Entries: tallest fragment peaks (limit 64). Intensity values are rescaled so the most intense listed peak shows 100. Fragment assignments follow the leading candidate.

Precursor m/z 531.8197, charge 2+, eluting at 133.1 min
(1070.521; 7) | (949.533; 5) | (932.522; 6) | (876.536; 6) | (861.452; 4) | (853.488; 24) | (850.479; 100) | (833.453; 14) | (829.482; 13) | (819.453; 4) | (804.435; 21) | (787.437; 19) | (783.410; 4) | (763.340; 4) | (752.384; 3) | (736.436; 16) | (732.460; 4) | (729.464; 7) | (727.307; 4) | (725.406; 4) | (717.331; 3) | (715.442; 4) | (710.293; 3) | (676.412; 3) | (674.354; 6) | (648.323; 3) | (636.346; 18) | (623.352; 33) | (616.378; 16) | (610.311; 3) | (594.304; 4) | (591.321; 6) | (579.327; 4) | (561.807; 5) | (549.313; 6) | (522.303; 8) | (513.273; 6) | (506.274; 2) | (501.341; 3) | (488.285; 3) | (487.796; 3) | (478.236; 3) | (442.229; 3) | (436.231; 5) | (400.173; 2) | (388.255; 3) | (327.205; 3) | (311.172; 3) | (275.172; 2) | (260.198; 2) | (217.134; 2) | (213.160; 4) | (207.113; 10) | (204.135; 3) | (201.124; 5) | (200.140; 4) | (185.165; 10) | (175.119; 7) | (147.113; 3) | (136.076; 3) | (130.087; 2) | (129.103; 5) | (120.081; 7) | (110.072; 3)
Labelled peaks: 175.12 (y1) | 522.30 (y4) | 623.35 (y5) | 736.44 (y6) | 850.48 (y7) | 213.16 (b2) | 327.21 (b3) | 833.45 (y7-NH3) | 932.52 (y8-NH3) | 185.17 (a2) | 201.12 (int IS) | 120.08 (immonium F)
Call: LVNITFISR (confidence 0.99)
Mods: none
Formula: C49H83N13O13
Calculated mass: 1061.6233 Da
Precursor error: +1.4 ppm
Matched intensity: 42%
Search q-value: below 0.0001
Source protein: FAD binding domain-containing protein (BN1205_023100, B6KJV0)
Protein positions: 462-470
Species: Toxoplasma gondii
Neutral mass: 1061.625 Da
Residues whose order the peaks leave open: L1-V2, F6-S8
Probable co-eluting peptide: SFNVDLLAGK (2+), giving 147.11 (y1) | 204.14 (y2) | 275.17 (y3) | 388.26 (y4) | 501.34 (y5) | 829.48 (y8)

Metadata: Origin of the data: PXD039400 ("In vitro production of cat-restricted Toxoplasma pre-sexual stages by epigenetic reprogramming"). The study's record names Homo sapiens and Toxoplasma gondii RH. The sample: strain: RH AP2XII-1 mAID / AP2XI-2 mAID; material: infected human foreskin fibroblast cells; genotype: AP2XII-1 and AP2XI-2 conditional double knockdown (auxin-inducible degron); treatment: indole-3-acetic acid (AP2 depletion); time: 48 h; medium: DMEM with 10% fetal bovine serum. The peptides come from proteins digested with trypsin. Instrument used: Q Exactive HF.